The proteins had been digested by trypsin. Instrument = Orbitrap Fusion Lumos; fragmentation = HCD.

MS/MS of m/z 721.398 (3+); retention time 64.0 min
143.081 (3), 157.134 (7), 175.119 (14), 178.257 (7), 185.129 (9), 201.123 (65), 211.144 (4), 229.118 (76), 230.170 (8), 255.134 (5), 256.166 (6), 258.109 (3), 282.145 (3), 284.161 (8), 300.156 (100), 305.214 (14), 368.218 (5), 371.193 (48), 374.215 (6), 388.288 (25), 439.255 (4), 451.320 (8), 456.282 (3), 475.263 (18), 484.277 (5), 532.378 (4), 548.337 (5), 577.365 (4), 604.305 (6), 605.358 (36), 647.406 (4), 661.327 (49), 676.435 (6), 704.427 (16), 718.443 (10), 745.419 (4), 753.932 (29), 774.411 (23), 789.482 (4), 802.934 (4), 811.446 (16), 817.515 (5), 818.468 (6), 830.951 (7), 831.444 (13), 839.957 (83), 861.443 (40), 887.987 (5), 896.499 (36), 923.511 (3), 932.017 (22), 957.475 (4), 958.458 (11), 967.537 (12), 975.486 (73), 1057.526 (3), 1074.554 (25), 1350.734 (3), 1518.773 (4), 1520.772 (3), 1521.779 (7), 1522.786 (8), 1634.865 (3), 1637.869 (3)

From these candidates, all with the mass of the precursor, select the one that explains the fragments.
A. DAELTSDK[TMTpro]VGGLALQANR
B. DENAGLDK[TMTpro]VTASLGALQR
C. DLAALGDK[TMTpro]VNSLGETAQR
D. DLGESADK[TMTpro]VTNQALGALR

Answer: C

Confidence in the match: firm, 99%
Matched peaks:
y1	175.119
y3	374.215
y4	475.263
y5	604.305
y6	661.327
y7	774.411
y8	861.443
y9	975.486
y10	1074.554
y11^2	753.932
y12^2	811.446
y13^2	839.957
y14^2	896.499
y15^2	932.017
y16^2	967.537
b2	229.118
b3	300.156
b4	371.193
b5	484.277
y9-18	957.475
y9-17	958.458
y10-17	1057.526
y11-17^2	745.419
y12-17^2	802.934
y13-18^2	830.951
y13-17^2	831.444
y14-17^2	887.987
y15-17^2	923.511
b3-18	282.145
a2	201.123
a5	456.282
internal AA	143.081
internal LA-28	157.134
internal LA	185.129
internal LAA	256.166
internal K[TMTpro]V	532.378
internal DK[TMTpro]	548.337
internal GDK[TMTpro]	605.358
internal DK[TMTpro]V	647.406
internal GDK[TMTpro]V	704.427
internal LGDK[TMTpro]	718.443
intact tag	305.214